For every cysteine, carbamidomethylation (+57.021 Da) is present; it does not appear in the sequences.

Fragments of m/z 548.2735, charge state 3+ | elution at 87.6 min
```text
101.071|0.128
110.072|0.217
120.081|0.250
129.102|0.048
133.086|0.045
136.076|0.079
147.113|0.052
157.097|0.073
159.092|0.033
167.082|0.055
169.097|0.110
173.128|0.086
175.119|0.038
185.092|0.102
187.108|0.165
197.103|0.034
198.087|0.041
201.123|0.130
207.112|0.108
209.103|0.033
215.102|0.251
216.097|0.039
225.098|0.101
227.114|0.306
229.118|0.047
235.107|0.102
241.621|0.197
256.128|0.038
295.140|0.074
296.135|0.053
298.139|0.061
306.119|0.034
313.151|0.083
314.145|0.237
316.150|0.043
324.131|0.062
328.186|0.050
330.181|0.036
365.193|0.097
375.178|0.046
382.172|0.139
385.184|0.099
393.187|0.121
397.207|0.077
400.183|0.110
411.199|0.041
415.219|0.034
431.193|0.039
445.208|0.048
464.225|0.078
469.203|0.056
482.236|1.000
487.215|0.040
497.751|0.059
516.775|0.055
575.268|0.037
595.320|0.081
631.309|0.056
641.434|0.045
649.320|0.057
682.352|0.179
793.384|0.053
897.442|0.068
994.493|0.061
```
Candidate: VDLSFSPSQSLPASHA
P(correct): 99%
Modifications: none; Molecular formula: C72H111N19O25; Calculated mass: 1641.7999 Da; Share of listed intensity explained: 83%; Neutral mass: 1641.799 Da; Order taken from the database: V1-D2, F5-S6, S8-Q9, H15-A16
Fragment matches: 101.071 imm. Q | 110.072 imm. H | 120.081 imm. F | 157.097 int(SP-CO) | 167.082 int(SP-H2O) | 169.097 int(PA) | 173.128 int(LS-CO) | 185.092 int(SP) | 187.108 a2 | 197.103 int(SH-CO) | 198.087 int(SQ-H2O) | 201.123 int(LS) | 207.112 int(SF-CO) | 209.103 y2-H2O | 215.102 b2 | 216.097 int(SQ) | 225.098 int(SH) | 227.114 y2 | 229.118 int(DL) | 235.107 int(SF) | 241.621 y5^2 | 256.128 int(PAS) | 295.140 int(PSQ-H2O) | 296.135 y3-H2O | 298.139 int(DLS-H2O) | 313.151 int(PSQ) | 314.145 y3 | 316.150 int(DLS) | 328.186 b3 | 385.184 y4 | 393.187 int(PASH) | 397.207 b4-H2O | 400.183 int(SPSQ) | 415.219 b4 | 464.225 y5-H2O | 482.236 y5 | 497.751 y10^2 | 595.320 y6 | 631.309 b6-H2O | 649.320 b6 | 682.352 y7 | 793.384 y8-NH3 | 897.442 y9 | 994.493 y10

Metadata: The sample was sourced from Homo sapiens. The sample: extract: depleted plasma, basic reversed-phase peptide fraction; fraction: 1. Fragmentation by HCD.